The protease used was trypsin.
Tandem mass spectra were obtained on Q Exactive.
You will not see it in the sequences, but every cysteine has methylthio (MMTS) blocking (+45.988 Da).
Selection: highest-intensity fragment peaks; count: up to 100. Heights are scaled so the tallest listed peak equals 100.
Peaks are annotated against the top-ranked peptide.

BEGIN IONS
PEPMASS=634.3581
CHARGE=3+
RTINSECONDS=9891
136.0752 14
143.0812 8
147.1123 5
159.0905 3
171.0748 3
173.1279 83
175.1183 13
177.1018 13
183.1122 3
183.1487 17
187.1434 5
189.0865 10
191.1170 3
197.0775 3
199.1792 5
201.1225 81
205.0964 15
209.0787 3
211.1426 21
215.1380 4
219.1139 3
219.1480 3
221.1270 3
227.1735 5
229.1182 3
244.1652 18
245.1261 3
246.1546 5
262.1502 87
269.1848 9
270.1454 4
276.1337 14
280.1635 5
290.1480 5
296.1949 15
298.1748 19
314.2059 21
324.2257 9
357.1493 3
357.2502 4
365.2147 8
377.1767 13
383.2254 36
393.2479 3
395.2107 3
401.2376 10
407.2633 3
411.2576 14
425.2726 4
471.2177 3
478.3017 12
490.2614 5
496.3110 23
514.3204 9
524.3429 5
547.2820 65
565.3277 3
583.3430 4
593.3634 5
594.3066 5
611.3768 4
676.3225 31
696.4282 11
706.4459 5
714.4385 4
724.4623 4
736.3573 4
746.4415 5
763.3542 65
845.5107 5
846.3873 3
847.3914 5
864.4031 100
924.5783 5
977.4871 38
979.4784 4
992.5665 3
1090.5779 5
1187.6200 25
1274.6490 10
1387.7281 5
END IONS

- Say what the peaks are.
  - 171.0748: internal-TS-H2O
- 173.1279: a2
- 175.1183: y1
- 183.1122: b2-H2O
- 183.1487: internal-PL-CO
- 187.1434: internal-IT-CO
- 189.0865: internal-TS
- 199.1792: internal-LI-CO
- 201.1225: b2
- 211.1426: internal-PL
- 215.1380: internal-IT
- 227.1735: internal-LI
- 229.1182: internal-LD
- 245.1261: y2-NH3
- 262.1502: y2
- 280.1635: internal-LSP-H2O
- 296.1949: b3-H2O
- 298.1748: internal-LSP
- 314.2059: b3
- 324.2257: internal-PLI
- 377.1767: y3
- 383.2254: b4-H2O
- 401.2376: b4
- 411.2576: internal-ILSP
- 425.2726: internal-PLIT
- 490.2614: y4
- 496.3110: b5-H2O
- 514.3204: b5
- 547.2820: y5
- 676.3225: y6
- 696.4282: b7-H2O
- 714.4385: b7
- 763.3542: y7
- 846.3873: y8-H2O
- 864.4031: y8
- 924.5783: b9
- 977.4871: y9
- 1090.5779: y10
- 1187.6200: y11
- 1274.6490: y12
- 1387.7281: y13

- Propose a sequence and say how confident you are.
  SLISILSPLITSEGLDSR (firm)